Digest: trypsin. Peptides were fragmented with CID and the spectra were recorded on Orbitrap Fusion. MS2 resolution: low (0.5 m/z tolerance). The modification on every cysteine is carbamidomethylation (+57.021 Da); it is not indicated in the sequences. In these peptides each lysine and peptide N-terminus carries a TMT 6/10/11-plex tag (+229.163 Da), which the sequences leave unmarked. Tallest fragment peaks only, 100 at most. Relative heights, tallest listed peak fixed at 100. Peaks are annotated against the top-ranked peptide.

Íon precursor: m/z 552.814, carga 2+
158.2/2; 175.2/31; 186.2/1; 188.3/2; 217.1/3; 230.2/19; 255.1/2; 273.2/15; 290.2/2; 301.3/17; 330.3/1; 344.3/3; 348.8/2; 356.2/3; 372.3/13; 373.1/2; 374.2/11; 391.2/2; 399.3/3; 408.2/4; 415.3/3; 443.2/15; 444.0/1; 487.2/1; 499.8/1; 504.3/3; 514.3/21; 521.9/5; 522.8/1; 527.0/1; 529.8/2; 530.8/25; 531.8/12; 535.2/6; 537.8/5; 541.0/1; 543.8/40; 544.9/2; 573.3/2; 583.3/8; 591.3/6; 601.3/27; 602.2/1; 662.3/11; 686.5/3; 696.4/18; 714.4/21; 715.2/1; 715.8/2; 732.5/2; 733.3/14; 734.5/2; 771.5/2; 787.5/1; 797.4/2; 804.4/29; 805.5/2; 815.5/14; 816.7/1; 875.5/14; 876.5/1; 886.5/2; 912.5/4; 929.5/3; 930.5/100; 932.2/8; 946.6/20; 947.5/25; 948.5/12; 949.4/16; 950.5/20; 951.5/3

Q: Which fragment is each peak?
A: 175.2 [y1 +R] | 290.2 [y2 +D] | 391.2 [y3 +T] | 504.3 [y4 +I] | 591.3 [y5 +S] | 662.3 [y6 +A] | 733.3 [y7 +A] | 804.4 [y8 +A] | 301.3 [b1 +A] | 372.3 [b2 +A] | 443.2 [b3 +A] | 514.3 [b4 +A] | 601.3 [b5 +S] | 714.4 [b6 +I] | 815.5 [b7 +T] | 930.5 [b8 +D] | 158.2 [y1-NH3] | 374.2 [y3-NH3] | 583.3 [b5-H2O] | 696.4 [b6-H2O] | 912.5 [b8-H2O] | 273.2 [a1] | 344.3 [a2] | 415.3 [a3] | 686.5 [a6] | 543.8 [precursor-H2O++] | 602.2 [b5 13C] | 734.5 [y7 13C] | 805.5 [y8 13C] | 816.7 [b7 13C]

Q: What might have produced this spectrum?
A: AAAASITDR, probability 0.99

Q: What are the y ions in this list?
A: y1, y2, y3, y4, y5, y6, y7 and y8.

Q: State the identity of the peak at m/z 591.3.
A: The ion at m/z 591.3 is y5, corresponding to the last 5 residues (SITDR), charge 1+.